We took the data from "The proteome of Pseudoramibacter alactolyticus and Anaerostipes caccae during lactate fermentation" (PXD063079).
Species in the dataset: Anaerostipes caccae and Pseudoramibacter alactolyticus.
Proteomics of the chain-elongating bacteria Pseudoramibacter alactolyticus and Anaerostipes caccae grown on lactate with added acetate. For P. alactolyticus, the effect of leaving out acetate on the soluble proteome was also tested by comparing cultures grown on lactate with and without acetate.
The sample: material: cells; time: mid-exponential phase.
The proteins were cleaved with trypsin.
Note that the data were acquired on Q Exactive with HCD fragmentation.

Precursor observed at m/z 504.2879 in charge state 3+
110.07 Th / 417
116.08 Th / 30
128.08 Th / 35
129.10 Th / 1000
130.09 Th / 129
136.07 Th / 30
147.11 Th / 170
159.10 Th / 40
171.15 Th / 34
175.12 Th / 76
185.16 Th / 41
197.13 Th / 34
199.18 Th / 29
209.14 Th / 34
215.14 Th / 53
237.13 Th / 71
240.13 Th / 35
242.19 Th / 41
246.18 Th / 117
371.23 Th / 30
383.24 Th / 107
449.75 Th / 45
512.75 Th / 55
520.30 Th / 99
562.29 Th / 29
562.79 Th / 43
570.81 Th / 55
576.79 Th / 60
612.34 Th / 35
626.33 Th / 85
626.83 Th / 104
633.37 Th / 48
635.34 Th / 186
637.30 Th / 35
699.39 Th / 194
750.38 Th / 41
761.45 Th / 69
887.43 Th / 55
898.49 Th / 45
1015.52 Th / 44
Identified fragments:
- 147.11: y1 +K
- 246.18: y2 +V
- 383.24: y3 +H
- 520.30: y4 +H
- 761.45: y6 +QI
- 898.49: y7 +H
- 449.75: y7(2+)
- 570.81: y9(2+) +LE
- 635.34: y10(2+) +E
- 699.39: y11(2+) +K
- 242.19: b2 +IK
- 371.23: b3 +E
- 129.10: y1-18
- 130.09: y1-17
- 626.33: y10-18(2+)
- 626.83: y10-17(2+)
- 209.14: internal HV-28
- 237.13: internal HV
- 110.07: immonium H
Top hit: IKELEHQIHHVK
Confidence in the match: high
Theoretical neutral mass: 1509.8416 Da; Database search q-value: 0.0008; From protein: Transcription elongation factor GreA (greA, E6MJB5); Precursor neutral mass: 1509.842 Da